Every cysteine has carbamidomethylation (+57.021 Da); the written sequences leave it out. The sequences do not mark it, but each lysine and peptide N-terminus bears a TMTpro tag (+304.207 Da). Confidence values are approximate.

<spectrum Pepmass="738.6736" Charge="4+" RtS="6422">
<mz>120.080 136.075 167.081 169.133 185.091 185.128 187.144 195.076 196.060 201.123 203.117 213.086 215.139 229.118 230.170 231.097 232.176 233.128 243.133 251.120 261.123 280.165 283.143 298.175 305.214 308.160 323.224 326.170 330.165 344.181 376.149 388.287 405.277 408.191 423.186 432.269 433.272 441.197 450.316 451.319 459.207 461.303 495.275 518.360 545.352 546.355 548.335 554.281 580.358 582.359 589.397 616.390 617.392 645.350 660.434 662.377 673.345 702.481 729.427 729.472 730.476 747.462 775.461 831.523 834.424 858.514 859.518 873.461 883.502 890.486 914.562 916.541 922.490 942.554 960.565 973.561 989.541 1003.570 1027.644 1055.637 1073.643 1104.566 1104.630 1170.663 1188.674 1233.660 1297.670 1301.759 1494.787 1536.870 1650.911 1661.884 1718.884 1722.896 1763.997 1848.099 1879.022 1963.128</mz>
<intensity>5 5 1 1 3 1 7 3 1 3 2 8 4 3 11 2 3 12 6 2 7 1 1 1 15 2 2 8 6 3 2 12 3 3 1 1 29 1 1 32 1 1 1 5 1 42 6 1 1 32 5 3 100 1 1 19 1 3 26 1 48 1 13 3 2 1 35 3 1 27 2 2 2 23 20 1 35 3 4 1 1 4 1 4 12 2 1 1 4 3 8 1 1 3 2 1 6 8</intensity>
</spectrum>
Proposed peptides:
  QLALETIDINKDPYFMK - 99%
Modifications: only the fixed ones; Elemental formula: C117[13C]21H222N24[15N]6O37S; Theoretical neutral mass: 2950.6660 Da; Error: -0.2 ppm; Backbone bonds with an ion: 15 of 16; From protein: Splicing factor 3A subunit 2 (Sf3a2, Q62203); Protein positions: 32-48; Residues the ladder does not order: P13-Y14
Peak identities: 451.319 y1 | 582.359 y2 | 729.427 y3 | 989.541 y5 | 495.275 y5++ | 1104.566 y6 | 1536.870 y7 | 1650.911 y8 | 1763.997 y9 | 1879.022 y10 | 433.272 b1 | 546.355 b2 | 617.392 b3 | 730.476 b4 | 859.518 b5 | 960.565 b6 | 1073.643 b7 | 1188.674 b8 | 1301.759 b9 | 1848.099 b11 | 1963.128 b12 | 942.554 b6-H2O | 1055.637 b7-H2O | 1170.663 b8-H2O | 973.561 b12-NH3++ | 405.277 a1 | 518.360 a2 | 589.397 a3 | 702.481 a4 | 831.523 a5 | 185.091 internal DP-CO | 185.128 internal LA | 187.144 internal TI-CO | 201.123 internal ID-CO | 213.086 internal DP | 215.139 internal TI | 229.118 internal ID | 231.097 internal ET | 233.128 internal PY-CO | 243.133 internal LE | 261.123 internal PY | 326.170 internal LET-H2O | 330.165 internal TID | 344.181 internal LET | 376.149 internal DPY | 408.191 internal PYF | 459.207 internal ETID | 548.335 internal KD | 660.434 internal INK | 662.377 internal NKD | 775.461 internal DINK | 120.080 Imm-F | 136.075 Imm-Y | 305.214 cleaved tag

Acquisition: The specimen is from Mus musculus. Recorded for this sample: material: chondrocytes; extract: total protein (unenriched); fraction: 11. The sample was digested using trypsin. The measurements were made on Orbitrap Fusion Lumos.